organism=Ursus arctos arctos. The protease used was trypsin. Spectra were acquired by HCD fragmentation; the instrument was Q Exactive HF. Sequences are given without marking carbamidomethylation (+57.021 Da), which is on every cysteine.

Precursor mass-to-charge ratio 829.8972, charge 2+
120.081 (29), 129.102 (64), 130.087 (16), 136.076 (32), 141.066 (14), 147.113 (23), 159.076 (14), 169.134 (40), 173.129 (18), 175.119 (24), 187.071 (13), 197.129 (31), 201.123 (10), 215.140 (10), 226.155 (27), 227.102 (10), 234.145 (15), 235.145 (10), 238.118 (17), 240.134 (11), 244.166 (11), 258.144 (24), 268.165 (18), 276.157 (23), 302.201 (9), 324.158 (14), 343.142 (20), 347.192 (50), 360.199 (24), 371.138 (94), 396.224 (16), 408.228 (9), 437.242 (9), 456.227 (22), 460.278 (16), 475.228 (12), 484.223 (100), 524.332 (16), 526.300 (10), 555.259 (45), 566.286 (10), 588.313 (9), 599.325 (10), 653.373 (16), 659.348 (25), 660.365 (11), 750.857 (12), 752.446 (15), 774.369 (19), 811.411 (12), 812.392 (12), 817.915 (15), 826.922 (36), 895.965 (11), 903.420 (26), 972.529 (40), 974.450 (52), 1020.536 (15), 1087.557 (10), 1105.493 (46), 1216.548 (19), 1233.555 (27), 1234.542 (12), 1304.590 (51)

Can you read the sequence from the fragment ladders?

A precursor at m/z 829.8972 with charge 2+ means a neutral mass of 1657.780 Da.

y series read C-terminus first; origin at water plus a proton (19.018):
y1 175.119: +156.101 = R
y3 360.199: +185.080 = a gap consistent with A + N, or G + Q
y4 475.228: +115.029 = D
y5 588.313: +113.085 = L/I
y6 659.348: +71.035 = A
y7 774.369: +115.021 = D
y8 903.420: +129.051 = E
y9 974.450: +71.030 = A
y10 1105.493: +131.043 = M
y11 1233.555: +128.062 = Q
y12 1304.590: +71.035 = A
Delta (MH+ - last y): 354.20 = unidentified residues

Partial sequence: [354.20]AQMAEDALD[185.080]R. Leu and Ile weigh the same, so both are written L.

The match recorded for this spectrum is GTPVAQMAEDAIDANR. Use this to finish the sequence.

GTPV weighs 354.190, for the gap of 354.20.
AN weighs 185.080, for the gap of 185.080.
Calculated mass 1657.773 Da; observed 1657.780 Da.

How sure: firm, 98%
Assignments:
mz,ion
141.07,b2-H2O
159.08,b2
175.12,y1
238.12,b3-H2O
268.17,int PVA
360.20,y3
396.22,int PVAQ
408.23,b5-H2O
475.23,y4
588.31,y5
659.35,y6
750.86,y14++
774.37,y7
903.42,y8
974.45,y9
1105.49,y10
1233.56,y11
1304.59,y12